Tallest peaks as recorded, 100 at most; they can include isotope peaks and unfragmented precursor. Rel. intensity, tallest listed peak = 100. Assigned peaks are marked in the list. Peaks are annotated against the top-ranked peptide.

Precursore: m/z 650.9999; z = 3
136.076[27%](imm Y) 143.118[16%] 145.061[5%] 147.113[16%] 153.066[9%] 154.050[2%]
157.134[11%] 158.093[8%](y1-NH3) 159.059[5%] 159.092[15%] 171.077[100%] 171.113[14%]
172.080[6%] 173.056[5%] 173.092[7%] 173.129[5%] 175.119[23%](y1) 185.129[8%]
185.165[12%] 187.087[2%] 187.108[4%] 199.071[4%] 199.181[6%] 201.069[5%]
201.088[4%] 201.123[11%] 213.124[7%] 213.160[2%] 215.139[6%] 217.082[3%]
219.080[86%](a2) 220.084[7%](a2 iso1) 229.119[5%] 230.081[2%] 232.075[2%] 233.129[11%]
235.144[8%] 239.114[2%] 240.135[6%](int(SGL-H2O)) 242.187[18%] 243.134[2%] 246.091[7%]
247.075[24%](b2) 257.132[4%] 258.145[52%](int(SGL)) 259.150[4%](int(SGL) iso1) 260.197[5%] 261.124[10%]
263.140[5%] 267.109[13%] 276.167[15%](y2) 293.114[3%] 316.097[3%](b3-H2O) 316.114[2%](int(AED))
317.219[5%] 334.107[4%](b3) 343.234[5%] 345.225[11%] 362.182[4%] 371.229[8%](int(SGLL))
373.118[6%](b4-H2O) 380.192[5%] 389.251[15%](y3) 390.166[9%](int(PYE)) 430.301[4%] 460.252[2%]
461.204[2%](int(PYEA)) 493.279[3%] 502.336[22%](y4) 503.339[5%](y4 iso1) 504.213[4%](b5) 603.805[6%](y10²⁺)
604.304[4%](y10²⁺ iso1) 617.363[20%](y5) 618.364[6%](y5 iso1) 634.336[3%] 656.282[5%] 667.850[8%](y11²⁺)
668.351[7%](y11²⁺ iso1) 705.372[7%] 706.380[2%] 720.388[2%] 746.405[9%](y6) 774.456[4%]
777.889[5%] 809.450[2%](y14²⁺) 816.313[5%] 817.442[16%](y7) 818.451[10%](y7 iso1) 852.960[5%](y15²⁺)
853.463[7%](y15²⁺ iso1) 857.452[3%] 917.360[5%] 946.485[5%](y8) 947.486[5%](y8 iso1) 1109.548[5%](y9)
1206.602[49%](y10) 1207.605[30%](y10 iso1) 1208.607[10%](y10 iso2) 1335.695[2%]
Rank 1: DMSGLLKPYEAEDLITR
Probability: 0.99
Calculated monoisotopic mass: 1949.9768 Da; Matched intensity: 53%; Neutral mass: 1949.978 Da; Order not fixed by the main ion series: D1-M2, G4-L5

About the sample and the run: In terms of species, the sample is from Vibrio anguillarum. The study examines how the fish pathogen Vibrio anguillarum adapts its proteome to conditions mimicking vibriosis: growth phase, oxidative stress, iron limitation and exposure to salmon serum (complement). Cell pellets and secretomes were profiled by label-free proteomics. Cultures in LB with 2% salt (LBs20) at 25°C harvested at several OD600 values or grown in M9va with salmon serum; pellet and secretome separated, bead homogenization, TCA precipitation, trypsin digestion, nanoLC-MS/MS on Ultimate 3000 with Q Exactive. The digesting enzyme was trypsin. Spectra from Q Exactive, fragmentation method HCD.